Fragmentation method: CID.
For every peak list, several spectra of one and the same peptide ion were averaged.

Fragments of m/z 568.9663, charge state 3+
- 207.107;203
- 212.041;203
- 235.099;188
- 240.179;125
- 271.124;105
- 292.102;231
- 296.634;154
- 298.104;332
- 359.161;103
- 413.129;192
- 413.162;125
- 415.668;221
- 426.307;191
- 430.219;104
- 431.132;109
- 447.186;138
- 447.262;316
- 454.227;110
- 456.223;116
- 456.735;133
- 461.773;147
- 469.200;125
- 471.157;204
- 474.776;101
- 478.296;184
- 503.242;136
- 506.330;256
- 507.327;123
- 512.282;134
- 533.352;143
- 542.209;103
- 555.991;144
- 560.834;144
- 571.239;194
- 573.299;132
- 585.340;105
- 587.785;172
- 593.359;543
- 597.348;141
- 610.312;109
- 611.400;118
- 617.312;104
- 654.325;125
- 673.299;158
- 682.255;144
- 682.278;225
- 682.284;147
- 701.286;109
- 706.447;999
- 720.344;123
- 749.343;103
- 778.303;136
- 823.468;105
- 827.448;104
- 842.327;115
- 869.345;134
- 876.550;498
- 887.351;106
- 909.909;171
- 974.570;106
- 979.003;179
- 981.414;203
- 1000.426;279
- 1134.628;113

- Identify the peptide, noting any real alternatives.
  WTAPDEEGLISFLVK, 99%

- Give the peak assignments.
  y6+ at 706.447; y5+ at 593.359; y8+ at 876.550; internal SFLV at 447.262; y4+ at 506.330; b9-H2O+ at 981.414; b5+ at 571.239; b6-H2O+ at 682.284; internal APDE at 413.162; y4+ isotope at 507.327; b4+ at 456.223; y10+ at 1134.628; internal DEEG at 431.132; b3+ at 359.161

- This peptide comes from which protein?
  Flap endonuclease 1 (FEN1, B4FHY0), residues 298 to 312.